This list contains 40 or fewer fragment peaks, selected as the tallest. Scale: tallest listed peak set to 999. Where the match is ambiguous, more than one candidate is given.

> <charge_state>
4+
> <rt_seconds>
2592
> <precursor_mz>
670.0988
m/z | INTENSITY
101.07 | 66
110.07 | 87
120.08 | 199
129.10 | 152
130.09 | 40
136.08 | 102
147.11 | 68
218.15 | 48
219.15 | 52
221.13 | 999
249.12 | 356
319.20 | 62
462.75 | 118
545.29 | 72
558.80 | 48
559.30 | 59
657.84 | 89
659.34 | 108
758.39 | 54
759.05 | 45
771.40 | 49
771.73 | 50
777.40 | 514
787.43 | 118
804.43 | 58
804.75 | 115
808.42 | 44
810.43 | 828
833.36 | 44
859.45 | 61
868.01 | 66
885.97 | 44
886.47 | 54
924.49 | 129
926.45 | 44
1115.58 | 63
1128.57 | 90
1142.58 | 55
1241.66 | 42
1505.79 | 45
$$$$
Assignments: 110.07 = Imm-H, 120.08 = Imm-F, 129.10 = y1-H2O, 130.09 = y1-NH3, 136.08 = Imm-Y, 147.11 = y1, 218.15 = y2, 221.13 = a2, 249.12 = b2, 319.20 = y3, 462.75 = y8²⁺, 545.29 = y5, 657.84 = y11²⁺, 659.34 = y6, 758.39 = y19³⁺, 777.40 = y20³⁺, 787.43 = y7, 810.43 = y21³⁺, 859.45 = y22³⁺, 924.49 = y8, 1115.58 = b19²⁺, 1128.57 = y19-NH3²⁺
Ranked matches:
- TFVGNFIARELDNYLHKNPETAK [99%]
Modified residues: none
Theoretical neutral mass: 2676.3660 Da
Explained intensity: 82%
Bonds covered: 13 of 22
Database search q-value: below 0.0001
Neutral mass: 2676.366 Da
Residues whose order the peaks leave open: N5-D12, N13-L15

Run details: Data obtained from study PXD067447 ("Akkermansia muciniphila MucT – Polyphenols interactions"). The specimen is from Akkermansia muciniphila ATCC BAA-835. Digestion was done with trypsin. MS instrument: Orbitrap Exploris 480 | fragmentation: HCD.